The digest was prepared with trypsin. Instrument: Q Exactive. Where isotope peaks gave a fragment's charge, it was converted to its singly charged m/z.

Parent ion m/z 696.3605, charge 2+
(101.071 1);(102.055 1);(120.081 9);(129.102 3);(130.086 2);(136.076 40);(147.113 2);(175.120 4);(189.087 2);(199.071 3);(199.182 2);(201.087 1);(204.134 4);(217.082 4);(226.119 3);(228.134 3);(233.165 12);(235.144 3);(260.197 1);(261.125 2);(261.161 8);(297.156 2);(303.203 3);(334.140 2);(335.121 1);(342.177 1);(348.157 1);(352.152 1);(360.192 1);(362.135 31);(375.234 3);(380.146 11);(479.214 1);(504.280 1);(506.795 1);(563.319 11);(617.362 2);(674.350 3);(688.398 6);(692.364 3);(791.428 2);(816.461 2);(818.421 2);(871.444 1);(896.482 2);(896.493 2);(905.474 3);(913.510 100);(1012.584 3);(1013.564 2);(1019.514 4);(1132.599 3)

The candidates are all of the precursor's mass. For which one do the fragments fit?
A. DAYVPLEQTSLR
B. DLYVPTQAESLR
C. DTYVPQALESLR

Candidate C, DTYVPQALESLR. Matched fragment ions of the b and y series: 2 for A, 3 for B and 12 for C.

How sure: 0.99
Marked peaks: imm Q = 101.071, imm E = 102.055, imm Y = 136.076, y(1)+ = 175.120, a(2)+ = 189.087, b(2)-H2O+ = 199.071, b(2)+ = 217.082, internal PQ = 226.119, internal PQA = 297.156, a(3)+ = 352.152, internal YVP = 360.192, b(3)-H2O+ = 362.135, y(3)+ = 375.234, b(3)+ = 380.146, b(4)+ = 479.214, y(4)+ = 504.280, y(9)++ = 506.795, y(5)+ = 617.362, y(6)+ = 688.398, y(7)+ = 816.461, y(8)-NH3+ = 896.482, y(8)+ = 913.510, y(9)+ = 1012.584